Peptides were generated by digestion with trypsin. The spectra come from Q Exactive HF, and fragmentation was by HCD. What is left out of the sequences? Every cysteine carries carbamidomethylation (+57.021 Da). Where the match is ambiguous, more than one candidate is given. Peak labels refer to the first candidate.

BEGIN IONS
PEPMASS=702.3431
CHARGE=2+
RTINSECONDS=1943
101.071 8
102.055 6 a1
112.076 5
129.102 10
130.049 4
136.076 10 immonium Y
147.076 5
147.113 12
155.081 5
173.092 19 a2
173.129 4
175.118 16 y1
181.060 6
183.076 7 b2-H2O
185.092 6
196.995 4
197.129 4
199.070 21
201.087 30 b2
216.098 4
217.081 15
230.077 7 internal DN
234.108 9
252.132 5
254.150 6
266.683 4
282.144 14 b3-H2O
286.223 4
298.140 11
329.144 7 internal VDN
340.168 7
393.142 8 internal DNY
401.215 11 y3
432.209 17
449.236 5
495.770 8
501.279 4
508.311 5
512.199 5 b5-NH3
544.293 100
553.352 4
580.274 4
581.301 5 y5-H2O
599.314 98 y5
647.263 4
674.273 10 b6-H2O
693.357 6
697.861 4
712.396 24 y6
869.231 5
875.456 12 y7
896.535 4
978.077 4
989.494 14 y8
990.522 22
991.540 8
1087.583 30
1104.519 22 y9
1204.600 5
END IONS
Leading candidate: EAVDNYIPTPER, probability 0.99
Modifications: none
Formula: C61H94N16O22
Mass error: -0.9 ppm
Matched intensity: 45%
Bond coverage: 8 of 11
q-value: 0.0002
Termini: one end was not made by the enzyme
Order not shown by the fragments: E1-A2, P8-T9, P10-E11